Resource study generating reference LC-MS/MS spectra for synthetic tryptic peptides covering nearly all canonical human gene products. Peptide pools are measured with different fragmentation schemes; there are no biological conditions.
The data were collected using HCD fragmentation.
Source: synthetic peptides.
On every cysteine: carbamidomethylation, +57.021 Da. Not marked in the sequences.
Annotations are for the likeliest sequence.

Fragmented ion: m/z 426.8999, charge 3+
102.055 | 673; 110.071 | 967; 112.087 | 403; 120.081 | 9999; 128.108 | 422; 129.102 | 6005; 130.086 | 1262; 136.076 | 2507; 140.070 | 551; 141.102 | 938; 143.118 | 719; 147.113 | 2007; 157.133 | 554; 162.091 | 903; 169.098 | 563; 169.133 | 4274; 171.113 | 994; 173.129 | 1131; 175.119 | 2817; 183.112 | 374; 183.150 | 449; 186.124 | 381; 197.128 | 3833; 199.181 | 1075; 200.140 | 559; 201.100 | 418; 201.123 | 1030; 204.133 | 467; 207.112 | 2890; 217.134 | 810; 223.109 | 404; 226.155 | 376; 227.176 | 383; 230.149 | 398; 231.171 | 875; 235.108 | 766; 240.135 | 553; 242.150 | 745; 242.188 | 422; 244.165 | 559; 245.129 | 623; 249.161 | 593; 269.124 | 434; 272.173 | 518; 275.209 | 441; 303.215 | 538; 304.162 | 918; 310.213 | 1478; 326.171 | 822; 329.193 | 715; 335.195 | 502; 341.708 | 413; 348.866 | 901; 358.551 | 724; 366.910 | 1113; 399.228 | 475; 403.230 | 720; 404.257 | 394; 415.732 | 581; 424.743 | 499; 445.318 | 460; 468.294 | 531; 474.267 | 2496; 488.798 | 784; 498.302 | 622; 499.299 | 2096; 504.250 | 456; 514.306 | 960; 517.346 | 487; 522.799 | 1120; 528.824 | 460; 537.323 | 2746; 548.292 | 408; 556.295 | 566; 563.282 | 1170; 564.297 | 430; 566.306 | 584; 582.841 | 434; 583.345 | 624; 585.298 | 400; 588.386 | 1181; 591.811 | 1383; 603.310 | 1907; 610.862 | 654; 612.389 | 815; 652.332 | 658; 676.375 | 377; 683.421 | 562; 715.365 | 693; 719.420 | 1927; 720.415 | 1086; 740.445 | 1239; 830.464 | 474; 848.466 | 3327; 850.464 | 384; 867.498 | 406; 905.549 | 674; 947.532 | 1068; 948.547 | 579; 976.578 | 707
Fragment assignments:
m/z 120.081: immonium F
m/z 129.102: y1-H2O
m/z 848.466: y7
m/z 207.112: a2
m/z 474.267: y8 2+
m/z 147.113: y1
m/z 719.420: y6
m/z 130.086: y1-NH3
m/z 588.386: y5
m/z 522.799: y9 2+
m/z 947.532: y8
m/z 304.162: a3
m/z 348.866: y9 3+
m/z 326.171: internal PVE
m/z 235.108: b2
m/z 102.055: immonium E
m/z 566.306: y10 2+
m/z 415.732: y7-H2O 2+
m/z 424.743: y7 2+
m/z 517.346: y4
m/z 830.464: y7-H2O
m/z 112.087: immonium R-NH3
m/z 230.149: y2-H2O
m/z 404.257: y3
Suggested sequence: FSPVEMAIRTK, 99%
Elemental formula: C57H95N15O16S; Monoisotopic mass: 1277.6802 Da; Mass error: -1.8 ppm; Intensity explained: 39%; Cleavages seen: 9 of 10; Precursor neutral mass: 1277.678 Da; Order not shown by the fragments: R9-T10